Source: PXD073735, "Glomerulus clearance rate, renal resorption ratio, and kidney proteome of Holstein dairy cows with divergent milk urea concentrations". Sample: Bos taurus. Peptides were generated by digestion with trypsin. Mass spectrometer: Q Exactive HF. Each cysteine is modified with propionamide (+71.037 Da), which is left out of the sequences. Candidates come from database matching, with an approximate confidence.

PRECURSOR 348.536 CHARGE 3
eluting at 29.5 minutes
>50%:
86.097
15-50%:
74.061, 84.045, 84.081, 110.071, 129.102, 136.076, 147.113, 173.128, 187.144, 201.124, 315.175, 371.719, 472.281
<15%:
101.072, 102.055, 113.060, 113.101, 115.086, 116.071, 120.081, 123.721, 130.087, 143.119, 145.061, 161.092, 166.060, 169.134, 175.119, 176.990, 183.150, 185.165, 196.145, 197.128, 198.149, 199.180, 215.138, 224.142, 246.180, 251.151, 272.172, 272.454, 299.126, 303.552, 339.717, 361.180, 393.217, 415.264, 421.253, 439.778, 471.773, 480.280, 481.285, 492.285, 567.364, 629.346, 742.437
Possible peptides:
1) TSILHVM(+15.99)VK (confidence 99%)
Mods: oxidation on M7
Chemical formula: C46H82N12O13S
Monoisotopic mass: 1042.5845 Da
Cleavages seen: 7 of 8
Stretches of unproven order: S2-I3
Peak assignments: y1+ 147.11, y1++ 74.06, y2+ 246.18, y3+ 393.22, y4+ 492.29, y5+ 629.35, y5++ 315.18, y6+ 742.44, y6++ 371.72, y8++ 471.77, y1-H2O+ 129.10, y1-NH3+ 130.09, y6-CH4SO++ 339.72, y8-CH4SO++ 439.78, a2+ 161.09, internal-SI-CO 173.13, internal-SI 201.12, internal-LH 251.15, imm. K-NH3 84.08, imm. L/I 86.10, imm. H 110.07